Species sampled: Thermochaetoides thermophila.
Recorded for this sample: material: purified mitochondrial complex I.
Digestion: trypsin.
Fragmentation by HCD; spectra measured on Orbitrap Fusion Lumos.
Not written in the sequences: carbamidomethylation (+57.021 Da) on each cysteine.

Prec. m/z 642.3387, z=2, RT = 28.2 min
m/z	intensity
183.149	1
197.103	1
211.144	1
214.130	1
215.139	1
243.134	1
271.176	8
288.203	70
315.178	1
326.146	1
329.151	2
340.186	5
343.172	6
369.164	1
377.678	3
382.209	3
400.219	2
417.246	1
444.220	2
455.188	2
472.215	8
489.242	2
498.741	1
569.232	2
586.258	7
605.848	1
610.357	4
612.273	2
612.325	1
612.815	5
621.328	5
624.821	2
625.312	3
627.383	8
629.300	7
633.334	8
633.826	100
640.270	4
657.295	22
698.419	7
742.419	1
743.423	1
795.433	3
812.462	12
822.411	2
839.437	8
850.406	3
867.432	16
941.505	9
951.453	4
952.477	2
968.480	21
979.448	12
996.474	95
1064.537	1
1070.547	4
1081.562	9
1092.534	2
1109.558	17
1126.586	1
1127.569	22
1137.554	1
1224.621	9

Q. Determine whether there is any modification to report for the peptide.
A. No modifications to list.

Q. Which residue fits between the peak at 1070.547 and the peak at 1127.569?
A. Observed difference: 57.022. Matching residue: glycine (G). Residue mass: 57.021.

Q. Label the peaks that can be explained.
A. 288.203 y2 +LR; 417.246 y3 +E; 627.383 y5 +PL; 698.419 y6 +A; 812.462 y7 +N; 941.505 y8 +E; 1070.547 y9 +E; 1127.569 y10 +G; 214.130 b2 +RG; 343.172 b3 +E; 472.215 b4 +E; 586.258 b5 +N; 657.295 b6 +A; 329.151 b6(2+); 377.678 b7(2+) +P; 867.432 b8 +L; 996.474 b9 +E; 498.741 b9(2+); 1109.558 b10 +L; 271.176 y2-NH3; 400.219 y3-NH3; 610.357 y5-NH3; 795.433 y7-NH3; 197.103 b2-NH3; 326.146 b3-NH3; 455.188 b4-NH3; 569.232 b5-NH3; 640.270 b6-NH3; 369.164 b7-NH3(2+); 850.406 b8-NH3; 979.448 b9-NH3; 1092.534 b10-NH3; 315.178 a3; 444.220 a4; 629.300 a6; 839.437 a8; 968.480 a9; 1081.562 a10; 633.334 prec-H2O(2+); 633.826 prec-NH3(2+); 183.149 internal PL-CO; 211.144 internal PL; 215.139 internal LE-CO; 243.134 internal LE; 340.186 internal PLE

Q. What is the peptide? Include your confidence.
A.
- RGEENAPLELR | 99%

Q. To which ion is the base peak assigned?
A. The signal at m/z 633.826 corresponds to prec-NH3(2+), namely the whole peptide after loss of ammonia.

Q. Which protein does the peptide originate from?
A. Holocytochrome c-type synthase (CTHT_0046440, G0S9M6, Chaetomium thermophilum), residues 200 to 210.

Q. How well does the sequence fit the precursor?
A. That is an error of -0.1 ppm, since the calculated m/z is 642.3388.